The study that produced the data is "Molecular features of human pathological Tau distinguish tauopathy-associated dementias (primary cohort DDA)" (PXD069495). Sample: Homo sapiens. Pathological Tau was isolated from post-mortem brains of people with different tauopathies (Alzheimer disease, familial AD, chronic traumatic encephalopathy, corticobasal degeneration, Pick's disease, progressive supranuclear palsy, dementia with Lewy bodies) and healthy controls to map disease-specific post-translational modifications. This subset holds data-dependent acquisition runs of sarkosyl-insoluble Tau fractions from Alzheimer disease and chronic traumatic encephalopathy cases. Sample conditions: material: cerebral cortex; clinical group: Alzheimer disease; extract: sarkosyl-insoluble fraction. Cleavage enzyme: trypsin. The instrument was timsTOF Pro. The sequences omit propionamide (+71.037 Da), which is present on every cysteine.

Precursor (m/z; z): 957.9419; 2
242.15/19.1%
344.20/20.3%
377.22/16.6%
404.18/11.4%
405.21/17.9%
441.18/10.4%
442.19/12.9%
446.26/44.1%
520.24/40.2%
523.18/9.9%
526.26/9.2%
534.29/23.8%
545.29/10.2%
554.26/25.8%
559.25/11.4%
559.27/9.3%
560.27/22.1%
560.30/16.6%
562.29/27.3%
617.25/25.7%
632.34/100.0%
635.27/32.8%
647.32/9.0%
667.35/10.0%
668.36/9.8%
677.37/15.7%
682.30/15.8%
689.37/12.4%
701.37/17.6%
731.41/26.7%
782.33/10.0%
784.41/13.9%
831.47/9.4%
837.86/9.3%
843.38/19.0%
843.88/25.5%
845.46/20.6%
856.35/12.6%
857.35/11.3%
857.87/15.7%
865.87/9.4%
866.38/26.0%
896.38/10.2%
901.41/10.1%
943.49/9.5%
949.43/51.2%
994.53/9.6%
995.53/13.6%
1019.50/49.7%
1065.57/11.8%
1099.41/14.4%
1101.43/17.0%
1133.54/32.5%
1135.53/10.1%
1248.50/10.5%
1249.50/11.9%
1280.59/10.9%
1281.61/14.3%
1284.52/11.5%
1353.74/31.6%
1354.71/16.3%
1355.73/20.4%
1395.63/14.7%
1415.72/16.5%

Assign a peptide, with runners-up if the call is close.
  LAGYDDFNCNVWDALK, 0.99

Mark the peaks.
b3+: 242.15
a4+: 377.22
b4+: 405.21
y4+: 446.26
b5+: 520.24
b6-H2O+: 617.25
y5+: 632.34
b6+: 635.27
y6+: 731.41
b7+: 782.33
y7+: 845.46
y14++: 865.87
b8+: 896.38
y15++: 901.41
precursor-NH3++: 949.43
y8+: 1019.50
y9+: 1133.54
y10+: 1280.59
y11+: 1395.63

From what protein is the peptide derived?
Guanine nucleotide-binding protein G(I)/G(S)/G(T) subunit beta-1 (GNB1, P62873), residues 286 to 301.

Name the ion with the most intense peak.
The ion y5+ accounts for m/z 632.34: the last 5 residues (WDALK), charge 1+.